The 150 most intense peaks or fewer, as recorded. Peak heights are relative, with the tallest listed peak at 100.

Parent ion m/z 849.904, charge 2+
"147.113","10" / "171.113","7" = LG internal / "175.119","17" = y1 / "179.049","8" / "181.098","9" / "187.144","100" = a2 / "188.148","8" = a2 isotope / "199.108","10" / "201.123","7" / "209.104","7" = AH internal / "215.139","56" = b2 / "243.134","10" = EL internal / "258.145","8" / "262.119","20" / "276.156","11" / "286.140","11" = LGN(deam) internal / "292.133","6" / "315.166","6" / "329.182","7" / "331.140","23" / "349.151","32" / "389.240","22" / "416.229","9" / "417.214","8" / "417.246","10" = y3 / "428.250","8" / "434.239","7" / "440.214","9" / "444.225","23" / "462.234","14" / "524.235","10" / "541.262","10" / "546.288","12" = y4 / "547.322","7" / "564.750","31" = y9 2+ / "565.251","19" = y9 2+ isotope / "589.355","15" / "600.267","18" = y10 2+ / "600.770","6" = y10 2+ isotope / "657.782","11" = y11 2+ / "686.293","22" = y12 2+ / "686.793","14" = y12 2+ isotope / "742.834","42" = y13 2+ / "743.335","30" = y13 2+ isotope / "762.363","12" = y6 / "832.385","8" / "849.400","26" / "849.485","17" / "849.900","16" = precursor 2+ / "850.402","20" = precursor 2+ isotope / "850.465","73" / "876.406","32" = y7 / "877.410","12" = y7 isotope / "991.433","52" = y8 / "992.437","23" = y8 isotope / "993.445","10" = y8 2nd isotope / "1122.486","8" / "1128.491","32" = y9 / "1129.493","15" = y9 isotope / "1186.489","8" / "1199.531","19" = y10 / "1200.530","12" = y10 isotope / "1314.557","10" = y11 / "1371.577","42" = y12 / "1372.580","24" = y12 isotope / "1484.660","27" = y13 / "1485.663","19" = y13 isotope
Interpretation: TILGN(deam)AHDNSEELER (99%)
Formula: C69H111N21O29
Matched intensity: 65%
Backbone bonds with an ion: 11 of 14
From protein: Serine/threonine-protein phosphatase 6 regulatory ankyrin repeat subunit B (ANKRD44, Q8N8A2)
Residues whose order the peaks leave open: T1-I2, S10-E11, L13-E14

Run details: Sample species: Homo sapiens. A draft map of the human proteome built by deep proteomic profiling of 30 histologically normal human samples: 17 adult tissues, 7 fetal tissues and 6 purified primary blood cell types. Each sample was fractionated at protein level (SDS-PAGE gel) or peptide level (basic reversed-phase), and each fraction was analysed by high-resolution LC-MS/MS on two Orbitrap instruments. The protease here was trypsin. Note that fragmentation was by HCD.